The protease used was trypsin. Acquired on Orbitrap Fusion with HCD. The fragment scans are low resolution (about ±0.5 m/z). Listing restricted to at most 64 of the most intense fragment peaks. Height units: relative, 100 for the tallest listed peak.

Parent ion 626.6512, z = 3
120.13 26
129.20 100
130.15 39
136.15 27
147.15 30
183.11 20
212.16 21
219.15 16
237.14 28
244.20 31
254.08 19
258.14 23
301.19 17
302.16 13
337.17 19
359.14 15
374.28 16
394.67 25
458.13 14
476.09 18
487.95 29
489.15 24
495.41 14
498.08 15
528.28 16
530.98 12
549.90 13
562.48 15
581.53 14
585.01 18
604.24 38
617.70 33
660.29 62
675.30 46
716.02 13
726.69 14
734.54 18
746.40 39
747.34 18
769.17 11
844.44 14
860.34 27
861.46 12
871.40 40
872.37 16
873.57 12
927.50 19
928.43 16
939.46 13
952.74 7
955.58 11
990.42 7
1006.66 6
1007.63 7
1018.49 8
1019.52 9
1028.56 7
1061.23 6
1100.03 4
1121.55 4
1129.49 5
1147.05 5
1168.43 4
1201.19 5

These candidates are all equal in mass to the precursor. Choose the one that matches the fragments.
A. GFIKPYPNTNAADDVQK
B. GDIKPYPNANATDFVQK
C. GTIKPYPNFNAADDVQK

Answer: C (GTIKPYPNFNAADDVQK). Tally of matched b and y ions: 9 for A, 2 for B and 13 for C.

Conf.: 99%
Fragment matches: 147.15 y1; 374.28 y3; 604.24 y5; 675.30 y6; 746.40 y7; 1121.55 y10; 660.29 b6; 871.40 b8; 1018.49 b9; 258.14 y2-17; 990.42 y9-17; 254.08 b3-18; 244.20 a3; 860.34 y8 or y15(2+); 120.13 Imm-F; 136.15 Imm-Y; 747.34 y7 iso1; 872.37 b8 iso1